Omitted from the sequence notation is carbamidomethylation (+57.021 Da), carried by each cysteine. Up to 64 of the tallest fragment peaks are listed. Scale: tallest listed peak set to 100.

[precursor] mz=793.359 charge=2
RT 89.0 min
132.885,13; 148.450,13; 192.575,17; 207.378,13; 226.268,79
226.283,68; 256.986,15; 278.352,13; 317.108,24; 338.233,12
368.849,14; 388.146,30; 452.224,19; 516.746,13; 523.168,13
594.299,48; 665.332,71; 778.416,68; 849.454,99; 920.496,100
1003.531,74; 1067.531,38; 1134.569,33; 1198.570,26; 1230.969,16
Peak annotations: y4 at 452.22 | y6 at 594.30 | y7 at 665.33 | y8 at 778.42 | y9 at 849.45 | y10 at 920.50 | y11 at 1067.53 | y12 at 1198.57 | b3 at 317.11 | b4 at 388.15 | y11-CH4SO at 1003.53 | y12-CH4SO at 1134.57
Possible identities:
1. SDNAMM(+15.99)AALAAAGYGR, probability 0.98
Molecular formula: C64H104N20O23S2
Calculated monoisotopic mass: 1584.7025 Da
Matched intensity: 68%
Bonds covered: 9 of 15
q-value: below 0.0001
Species: Chlamydomonas reinhardtii
Residues whose order the peaks leave open: S1-N3, G13-R16

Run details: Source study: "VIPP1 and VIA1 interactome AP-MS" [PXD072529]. Species in the dataset: Synechocystis sp. PCC 6803 and Chlamydomonas reinhardtii. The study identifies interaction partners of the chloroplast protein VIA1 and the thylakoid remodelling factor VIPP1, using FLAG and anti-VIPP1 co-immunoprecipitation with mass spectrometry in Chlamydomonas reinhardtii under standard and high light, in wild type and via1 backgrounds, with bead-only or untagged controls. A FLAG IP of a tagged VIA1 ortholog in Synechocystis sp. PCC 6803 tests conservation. Recorded for this sample: extract: co-immunoprecipitation eluate, in-gel trypsin digest. For digestion, trypsin was used. Spectra were acquired by HCD fragmentation.